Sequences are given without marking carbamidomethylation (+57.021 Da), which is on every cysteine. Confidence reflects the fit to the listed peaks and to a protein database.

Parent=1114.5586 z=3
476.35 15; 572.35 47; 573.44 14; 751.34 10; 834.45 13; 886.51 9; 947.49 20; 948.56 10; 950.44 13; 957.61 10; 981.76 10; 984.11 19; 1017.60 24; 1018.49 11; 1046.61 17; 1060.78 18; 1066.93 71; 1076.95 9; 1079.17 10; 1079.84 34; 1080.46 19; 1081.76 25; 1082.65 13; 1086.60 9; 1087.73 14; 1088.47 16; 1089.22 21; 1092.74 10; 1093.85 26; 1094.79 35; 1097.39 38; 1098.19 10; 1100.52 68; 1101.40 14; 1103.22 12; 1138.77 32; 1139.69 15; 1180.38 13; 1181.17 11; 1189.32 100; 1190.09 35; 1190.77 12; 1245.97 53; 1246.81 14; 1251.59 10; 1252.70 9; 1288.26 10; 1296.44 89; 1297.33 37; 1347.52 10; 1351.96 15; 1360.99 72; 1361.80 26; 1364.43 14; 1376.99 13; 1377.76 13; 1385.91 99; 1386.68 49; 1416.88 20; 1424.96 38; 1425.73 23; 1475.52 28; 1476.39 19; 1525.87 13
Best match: [+43.0058]-TFTTQETITNAETAKEWFLEAAKDPSAVAK
Match confidence: 85%
Modified residues: carbamylation on the N-terminus
Calculated mass: 3340.6463 Da
Explained intensity: 51%
Backbone bonds with an ion: 16 of 29
Peak identities: {"y6": 572.35, "y6 isotope": 573.44, "b6": 751.34, "b7-H2O": 834.45, "y9": 886.51, "b8-H2O": 947.49, "b8-H2O isotope": 948.56, "y10": 957.61, "y18++": 981.76, "y27+++": 984.11, "y29+++": 1066.93, "y20++": 1081.76, "y11": 1086.60, "y21++": 1138.77, "b10 or y22-H2O++": 1180.38, "y22++": 1189.32, "y23++": 1245.97, "b11": 1251.59, "b11 isotope": 1252.70, "y24++": 1296.44, "y25++": 1360.99, "b24++": 1385.91, "y26++": 1424.96, "y27++": 1475.52, "y28++": 1525.87}

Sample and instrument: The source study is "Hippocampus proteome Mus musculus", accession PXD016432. The sample was prepared from Mus musculus. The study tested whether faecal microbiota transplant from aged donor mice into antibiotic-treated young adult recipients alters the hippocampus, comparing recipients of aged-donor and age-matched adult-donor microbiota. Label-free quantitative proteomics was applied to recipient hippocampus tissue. Digestion was done with trypsin. Instrument: Orbitrap Fusion ETD, CID. Fragment tolerance: 0.5 m/z.